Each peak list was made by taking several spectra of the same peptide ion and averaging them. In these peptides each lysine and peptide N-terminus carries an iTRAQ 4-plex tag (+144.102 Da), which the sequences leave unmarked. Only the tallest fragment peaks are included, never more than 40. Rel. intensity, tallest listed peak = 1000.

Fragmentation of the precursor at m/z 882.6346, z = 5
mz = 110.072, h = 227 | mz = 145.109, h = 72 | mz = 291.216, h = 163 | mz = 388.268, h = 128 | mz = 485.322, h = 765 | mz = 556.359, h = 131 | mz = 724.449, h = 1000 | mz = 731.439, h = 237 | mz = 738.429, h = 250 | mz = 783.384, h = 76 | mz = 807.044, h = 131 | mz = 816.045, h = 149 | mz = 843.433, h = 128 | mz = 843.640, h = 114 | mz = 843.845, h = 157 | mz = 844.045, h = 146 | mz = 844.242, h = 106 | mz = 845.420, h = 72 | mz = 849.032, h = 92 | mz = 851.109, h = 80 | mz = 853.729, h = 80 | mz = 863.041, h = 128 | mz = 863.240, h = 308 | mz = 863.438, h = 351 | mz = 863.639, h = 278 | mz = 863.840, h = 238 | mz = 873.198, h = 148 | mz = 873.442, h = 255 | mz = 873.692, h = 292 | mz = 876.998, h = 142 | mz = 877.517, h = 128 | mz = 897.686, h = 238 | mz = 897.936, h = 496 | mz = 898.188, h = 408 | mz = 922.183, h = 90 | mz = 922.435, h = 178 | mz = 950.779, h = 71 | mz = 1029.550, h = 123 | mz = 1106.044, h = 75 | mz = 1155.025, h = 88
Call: LS(+79.97)RGSIDREDGS(+79.97)FQGPTGNQHIYQPVGKPDPAAPPK
Match confidence: 0.15
Close rivals: LSRGS(+79.97)IDREDGS(+79.97)FQGPTGNQHIYQPVGKPDPAAPPK (prob. 0.10); LS(+79.97)RGSIDREDGSFQGPT(+79.97)GNQHIYQPVGKPDPAAPPK (prob. 0.10); LS(+79.97)RGS(+79.97)IDREDGSFQGPTGNQHIYQPVGKPDPAAPPK (prob. 0.05); something unlisted (prob. 0.60)
Same sequence; the site is what is uncertain.
Ions assigned for the leading candidate: y6 (724.449) | y3 (485.322) | parent-H3PO4^5+ M+2 (863.438) | parent-H3PO4^5+ M+1 (863.240) | parent-H3PO4^5+ M+3 (863.639) | internal-PVGKPD (738.429) | y12^2+ (731.439) | H immonium (110.072) | y1 (291.216) | y14^2+ (876.998) | y4 (556.359) | parent-H3PO4^5+ (863.041) | y2 (388.268) | b20-H3PO4^2+ (1155.025) | cleaved tag (145.109)

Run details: The sample was sourced from Mus musculus. Precursors were fragmented using HCD.